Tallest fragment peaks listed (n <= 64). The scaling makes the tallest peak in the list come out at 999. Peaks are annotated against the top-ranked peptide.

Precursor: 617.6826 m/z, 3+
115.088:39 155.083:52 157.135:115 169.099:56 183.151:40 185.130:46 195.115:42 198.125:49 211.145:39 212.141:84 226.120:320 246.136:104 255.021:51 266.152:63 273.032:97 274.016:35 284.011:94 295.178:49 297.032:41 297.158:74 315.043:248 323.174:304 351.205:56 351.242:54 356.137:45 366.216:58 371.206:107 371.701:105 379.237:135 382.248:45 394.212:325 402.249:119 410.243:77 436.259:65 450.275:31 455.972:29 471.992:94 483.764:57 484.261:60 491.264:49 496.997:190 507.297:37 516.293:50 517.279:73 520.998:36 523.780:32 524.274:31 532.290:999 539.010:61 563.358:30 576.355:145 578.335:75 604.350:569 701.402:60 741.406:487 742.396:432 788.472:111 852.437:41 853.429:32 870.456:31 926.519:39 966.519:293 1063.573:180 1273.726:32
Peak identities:
| m/z | ion |
|---|---|
| 402.249 | y4+ |
| 516.293 | y5+ |
| 741.406 | y7+ |
| 371.206 | y7++ |
| 966.519 | y9+ |
| 483.764 | y9++ |
| 1063.573 | y10+ |
| 532.290 | y10++ |
| 185.130 | b2+ |
| 410.243 | b5+ |
| 507.297 | b6+ |
| 578.335 | b7+ |
| 788.472 | b9+ |
| 852.437 | y8-NH3+ |
| 523.780 | y10-NH3++ |
| 157.135 | a2+ |
| 382.248 | a5+ |
| 226.120 | internal PGA |
| 266.152 | internal PAP |
| 297.158 | internal GAPA |
| 323.174 | internal PPQ |
| 379.237 | internal PAPL |
| 394.212 | internal PGAPA |
| 436.259 | internal LPPQ |
| 491.264 | internal PGAPAP |
| 484.261 | y9++ M+1 |
Suggested sequence: ALPGAPAPLPPQPQNGLGR
Confidence: 99%
Lower-ranked matches: none in contention
Elemental formula: C83H135N25O23; Calculated monoisotopic mass: 1850.0163 Da; Error: +5.2 ppm; Share of listed intensity explained: 56%; Bond coverage: 9 of 18; Protein's organism: Homo sapiens

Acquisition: The sample is from Homo sapiens. These are HCD spectra.